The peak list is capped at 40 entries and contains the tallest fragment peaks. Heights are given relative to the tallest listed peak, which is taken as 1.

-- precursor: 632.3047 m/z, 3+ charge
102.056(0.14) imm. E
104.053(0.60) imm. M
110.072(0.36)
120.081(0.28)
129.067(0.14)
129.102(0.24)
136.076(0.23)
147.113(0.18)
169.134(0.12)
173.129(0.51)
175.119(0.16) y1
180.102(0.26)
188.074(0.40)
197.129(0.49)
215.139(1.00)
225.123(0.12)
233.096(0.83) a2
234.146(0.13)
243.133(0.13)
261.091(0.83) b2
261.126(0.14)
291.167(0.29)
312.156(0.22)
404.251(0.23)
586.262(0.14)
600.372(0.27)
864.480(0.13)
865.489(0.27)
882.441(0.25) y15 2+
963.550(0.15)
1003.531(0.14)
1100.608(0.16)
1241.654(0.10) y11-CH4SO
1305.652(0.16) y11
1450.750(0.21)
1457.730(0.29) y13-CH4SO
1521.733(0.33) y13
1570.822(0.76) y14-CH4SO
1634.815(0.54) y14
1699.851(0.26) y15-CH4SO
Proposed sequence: MELSEIRAELENM[Oxidation]ASR
Confidence in the match: 0.90
Mods: oxidation on M13
Calculated monoisotopic mass: 1893.8924 Da
Backbone bonds with an ion: 5 of 15
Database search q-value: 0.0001
Protein: Peptide chain release factor 2 (prfB, P28367)
Location: 1-16
Organism: Bacillus subtilis
Observed mass: 1893.892 Da
Residues whose order the peaks leave open: S4-E5, I6-S15

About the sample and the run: organism=Bacillus subtilis subsp. subtilis str. 168. The sample: strain: 168. Enzymatic digestion was performed using trypsin. Instrument = Q Exactive.